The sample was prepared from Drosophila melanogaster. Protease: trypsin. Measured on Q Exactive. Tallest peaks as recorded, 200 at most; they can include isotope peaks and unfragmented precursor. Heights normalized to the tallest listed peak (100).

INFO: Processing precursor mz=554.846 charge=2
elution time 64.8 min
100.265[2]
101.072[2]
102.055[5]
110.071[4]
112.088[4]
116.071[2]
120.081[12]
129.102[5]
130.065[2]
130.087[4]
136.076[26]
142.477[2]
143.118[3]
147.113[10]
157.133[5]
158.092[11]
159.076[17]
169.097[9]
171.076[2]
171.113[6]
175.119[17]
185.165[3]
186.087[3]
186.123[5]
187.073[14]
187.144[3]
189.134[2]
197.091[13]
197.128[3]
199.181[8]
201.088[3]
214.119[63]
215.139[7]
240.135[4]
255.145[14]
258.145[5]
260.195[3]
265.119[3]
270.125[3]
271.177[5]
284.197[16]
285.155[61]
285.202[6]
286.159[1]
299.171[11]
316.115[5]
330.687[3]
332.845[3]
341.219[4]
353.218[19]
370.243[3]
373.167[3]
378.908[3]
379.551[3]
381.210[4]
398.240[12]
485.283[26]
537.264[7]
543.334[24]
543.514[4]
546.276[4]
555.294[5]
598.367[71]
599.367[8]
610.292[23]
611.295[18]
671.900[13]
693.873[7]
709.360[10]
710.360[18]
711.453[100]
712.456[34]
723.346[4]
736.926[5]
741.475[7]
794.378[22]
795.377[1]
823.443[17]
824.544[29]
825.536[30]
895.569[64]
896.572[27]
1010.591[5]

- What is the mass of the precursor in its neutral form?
  That works out to 1107.677 Da: (m/z − 1.00728) × 2.

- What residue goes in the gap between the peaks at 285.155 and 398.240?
  The distance between the peaks is 113.085, which fits the residue mass of leucine or isoleucine (L/I), 113.084.

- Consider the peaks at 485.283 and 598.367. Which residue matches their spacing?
  Here the gap is 113.084, a match for leucine or isoleucine (L/I) with its residue mass of 113.084.

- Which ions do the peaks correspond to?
  175.119 is y1 | 485.283 is y4 | 598.367 is y5 | 711.453 is y6 | 895.569 is y8 | 214.119 is b2 | 285.155 is b3 | 398.240 is b4 | 158.092 is y1-NH3 | 255.145 is y2-NH3 | 197.091 is b2-NH3 | 381.210 is b4-NH3 | 186.123 is a2 | 370.243 is a4 | 186.087 is NA internal | 197.128 is VP internal | 299.171 is NAL internal | 341.219 is LIN internal | 112.088 is Imm-R-NH3 | 286.159 is b3 isotope | 599.367 is y5 isotope | 712.456 is y6 isotope | 896.572 is y8 isotope

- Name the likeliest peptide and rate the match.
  {"VNALLINVPR": 0.99}